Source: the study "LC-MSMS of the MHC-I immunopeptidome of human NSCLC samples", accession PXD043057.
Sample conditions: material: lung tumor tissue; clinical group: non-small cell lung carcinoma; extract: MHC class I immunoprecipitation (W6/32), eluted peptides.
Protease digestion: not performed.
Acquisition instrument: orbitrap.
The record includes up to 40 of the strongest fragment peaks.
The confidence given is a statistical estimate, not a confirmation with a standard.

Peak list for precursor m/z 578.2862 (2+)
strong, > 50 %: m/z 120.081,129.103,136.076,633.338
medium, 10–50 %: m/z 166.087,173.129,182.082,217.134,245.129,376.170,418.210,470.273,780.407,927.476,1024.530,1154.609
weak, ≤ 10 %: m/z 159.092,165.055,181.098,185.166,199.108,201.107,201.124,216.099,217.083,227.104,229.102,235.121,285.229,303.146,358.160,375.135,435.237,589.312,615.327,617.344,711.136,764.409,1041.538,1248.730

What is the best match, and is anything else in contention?
#1 MPFFPTPRY: 99%

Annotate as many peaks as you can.
imm(F) 120.081, imm(Y) 136.076, int. PT-H2O 181.098, y1 182.082, int. PT 199.108, a2 201.107, int. PF-CO 217.134, b2 229.102, int. PF 245.129, b3-H2O 358.160, b3 376.170, y3-NH3 418.210, y3 435.237, y5-H2O 615.327, y5 633.338, y6 780.407, y7 927.476, y8 1024.530